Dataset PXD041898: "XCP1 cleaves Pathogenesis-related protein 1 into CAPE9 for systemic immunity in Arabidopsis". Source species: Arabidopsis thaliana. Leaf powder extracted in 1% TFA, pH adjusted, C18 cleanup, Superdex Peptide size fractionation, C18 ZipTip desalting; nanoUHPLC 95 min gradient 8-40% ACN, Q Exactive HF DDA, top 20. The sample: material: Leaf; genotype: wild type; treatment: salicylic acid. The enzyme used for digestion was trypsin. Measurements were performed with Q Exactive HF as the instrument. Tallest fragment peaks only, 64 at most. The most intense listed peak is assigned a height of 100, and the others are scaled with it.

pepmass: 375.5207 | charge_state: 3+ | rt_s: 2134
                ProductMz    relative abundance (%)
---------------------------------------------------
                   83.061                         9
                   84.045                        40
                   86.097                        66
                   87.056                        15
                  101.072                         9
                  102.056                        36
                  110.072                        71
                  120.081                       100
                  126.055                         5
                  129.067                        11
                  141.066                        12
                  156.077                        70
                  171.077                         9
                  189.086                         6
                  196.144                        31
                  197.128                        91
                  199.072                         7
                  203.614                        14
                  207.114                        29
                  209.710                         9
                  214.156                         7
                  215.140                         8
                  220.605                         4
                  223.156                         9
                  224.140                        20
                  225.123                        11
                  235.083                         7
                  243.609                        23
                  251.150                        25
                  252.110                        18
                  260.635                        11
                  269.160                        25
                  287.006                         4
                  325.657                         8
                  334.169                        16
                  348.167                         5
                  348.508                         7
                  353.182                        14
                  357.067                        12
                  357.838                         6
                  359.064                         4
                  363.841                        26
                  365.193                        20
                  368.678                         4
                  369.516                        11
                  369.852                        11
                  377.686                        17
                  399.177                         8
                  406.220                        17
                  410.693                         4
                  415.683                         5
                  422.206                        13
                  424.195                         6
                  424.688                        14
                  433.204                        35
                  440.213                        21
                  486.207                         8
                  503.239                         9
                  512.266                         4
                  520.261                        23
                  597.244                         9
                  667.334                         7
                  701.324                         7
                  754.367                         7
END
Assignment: QLESFNHLH - secure
Modifications: none
Monoisotopic mass: 1123.5411 Da
Error: -0.7 ppm
Measured neutral mass: 1123.540 Da
Order not fixed by the main ion series: Q1-E3
Matched peaks:
immonium F	120.081
immonium H	110.072
y1	156.077
immonium L/I	86.097
immonium E-H2O	84.045
immonium E	102.056
y7-H2O^2	433.204
y2	269.160
y2-H2O	251.150
y4	520.261
b4-H2O	440.213
int. NHL	365.193
b2-H2O	224.140
int. NH	252.110
y3	406.220
y6^2	377.686
y5^2	334.169
immonium N	87.056
b3-H2O	353.182
y3^2	203.614
p-H2O^3 isotope	369.852
b2-NH3	225.123
p-H2O^3	369.516
y4^2	260.635
y4-NH3	503.239
a1	101.072
y5-NH3^2	325.657
int. SFNH	486.207
int. FNH	399.177
b6-H2O	701.324
y6	754.367
y5	667.334
a2	214.156
int. FNHL	512.266
y6-H2O^2	368.678